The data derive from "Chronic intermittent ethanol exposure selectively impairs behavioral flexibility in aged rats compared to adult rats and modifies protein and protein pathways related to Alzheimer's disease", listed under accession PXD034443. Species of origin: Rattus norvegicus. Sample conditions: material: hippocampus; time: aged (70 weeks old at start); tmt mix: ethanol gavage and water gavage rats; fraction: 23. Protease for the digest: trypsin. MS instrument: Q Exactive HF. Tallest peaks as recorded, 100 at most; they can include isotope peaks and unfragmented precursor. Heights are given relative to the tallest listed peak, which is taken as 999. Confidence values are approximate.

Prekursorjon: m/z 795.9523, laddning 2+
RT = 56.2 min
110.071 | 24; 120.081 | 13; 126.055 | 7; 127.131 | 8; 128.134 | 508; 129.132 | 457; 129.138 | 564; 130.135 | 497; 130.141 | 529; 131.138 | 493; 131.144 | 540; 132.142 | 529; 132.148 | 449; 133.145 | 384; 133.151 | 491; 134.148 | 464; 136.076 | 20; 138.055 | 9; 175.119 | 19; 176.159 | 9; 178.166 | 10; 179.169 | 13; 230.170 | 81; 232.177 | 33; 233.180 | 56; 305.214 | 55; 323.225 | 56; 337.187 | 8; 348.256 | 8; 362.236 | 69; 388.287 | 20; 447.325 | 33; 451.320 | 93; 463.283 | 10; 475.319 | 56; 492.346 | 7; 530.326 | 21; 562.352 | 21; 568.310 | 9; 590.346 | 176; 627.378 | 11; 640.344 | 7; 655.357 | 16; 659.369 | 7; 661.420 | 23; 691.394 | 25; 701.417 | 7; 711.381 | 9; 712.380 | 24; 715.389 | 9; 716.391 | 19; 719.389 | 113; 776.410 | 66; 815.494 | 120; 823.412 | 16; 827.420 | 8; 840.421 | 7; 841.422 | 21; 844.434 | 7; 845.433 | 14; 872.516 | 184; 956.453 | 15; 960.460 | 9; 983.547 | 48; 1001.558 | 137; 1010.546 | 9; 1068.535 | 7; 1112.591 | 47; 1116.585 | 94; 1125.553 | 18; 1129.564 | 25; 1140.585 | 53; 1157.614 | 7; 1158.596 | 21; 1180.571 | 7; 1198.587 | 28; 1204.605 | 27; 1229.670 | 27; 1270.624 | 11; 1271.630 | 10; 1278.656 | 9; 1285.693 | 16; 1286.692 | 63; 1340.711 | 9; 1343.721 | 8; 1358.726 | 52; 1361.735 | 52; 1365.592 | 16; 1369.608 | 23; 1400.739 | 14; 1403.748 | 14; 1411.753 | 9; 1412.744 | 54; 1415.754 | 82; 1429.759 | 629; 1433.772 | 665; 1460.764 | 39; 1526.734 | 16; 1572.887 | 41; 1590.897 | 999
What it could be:
  [TMTpro]-GIDEGPD[Dehydrated]GLK[TMTpro] - 85%
PTMs: a TMTpro tag on the N-terminus, dehydration on D7 and a TMTpro tag on K10 | Chemical formula: C58[13C]14H117N13[15N]4O22 | Calculated mass: 1589.8910 Da | Mass error: -0.6 ppm | Explained intensity: 76% | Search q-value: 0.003 | Measured neutral mass: 1589.890 Da | Order not shown by the fragments: P6-L9
Peak identities: 127.131 -> tag reporter; 128.134 -> tag reporter; 129.132 -> tag reporter; 129.138 -> tag reporter; 130.135 -> tag reporter; 130.141 -> tag reporter; 131.138 -> tag reporter; 131.144 -> tag reporter; 132.142 -> tag reporter; 132.148 -> tag reporter; 133.145 -> tag reporter; 133.151 -> tag reporter; 134.148 -> tag reporter; 305.214 -> tag ion; 362.236 -> b1; 447.325 -> a2; 451.320 -> y1; 475.319 -> b2; 562.352 -> a3; 590.346 -> b3; 691.394 -> a4; 701.417 -> y4-17; 719.389 -> b4; 776.410 -> b5; 815.494 -> y5; 872.516 -> y6; 983.547 -> y7-18; 1001.558 -> y7; 1112.591 -> a9; 1116.585 -> y8; 1140.585 -> b9; 1229.670 -> y9; 1590.897 -> parent